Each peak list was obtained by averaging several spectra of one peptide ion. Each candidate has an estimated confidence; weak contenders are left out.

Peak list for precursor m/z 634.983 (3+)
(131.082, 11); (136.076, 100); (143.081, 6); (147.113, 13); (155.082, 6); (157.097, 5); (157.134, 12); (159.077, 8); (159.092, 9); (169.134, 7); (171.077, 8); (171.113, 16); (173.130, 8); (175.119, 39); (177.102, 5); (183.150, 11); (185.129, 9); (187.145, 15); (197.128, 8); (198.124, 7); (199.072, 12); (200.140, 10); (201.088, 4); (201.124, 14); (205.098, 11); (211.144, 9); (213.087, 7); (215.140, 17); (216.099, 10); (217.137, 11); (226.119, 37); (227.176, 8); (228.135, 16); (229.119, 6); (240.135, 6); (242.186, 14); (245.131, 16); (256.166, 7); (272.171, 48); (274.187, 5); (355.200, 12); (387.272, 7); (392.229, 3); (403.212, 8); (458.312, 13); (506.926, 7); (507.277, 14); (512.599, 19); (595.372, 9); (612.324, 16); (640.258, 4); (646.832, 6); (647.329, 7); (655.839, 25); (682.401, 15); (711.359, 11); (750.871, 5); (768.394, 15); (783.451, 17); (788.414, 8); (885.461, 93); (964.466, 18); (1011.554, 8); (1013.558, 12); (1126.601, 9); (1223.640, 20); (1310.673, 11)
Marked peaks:
136.076 Y immonium
175.119 y1
655.839 y12++
1223.640 y11
512.599 y14+++
783.451 y7
612.324 y11++
768.394 y14++
682.401 y6
458.312 y4
205.098 b2
1310.673 y12
711.359 y13-NH3++
595.372 y5
1011.554 y9
387.272 y3
647.329 y12-NH3++
646.832 y12-H2O++
177.102 a2
274.187 y2
640.258 int PQSPDD
392.229 y7++
Top hit: FGYPQSPDDLTSHAIVR
Conf.: very high, 99%
PTMs: none
Formula: C85H127N23O27
Matched intensity: 38%
Bond coverage: 12 of 16
From protein: Uncharacterized HTH-type transcriptional regulator YhjC (yhjC, P37641)
Residues whose order the peaks leave open: F1-G2, P4-Q5, P7-D8, D9-L10

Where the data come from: The specimen is from Escherichia coli. Ion dissociation was performed by HCD.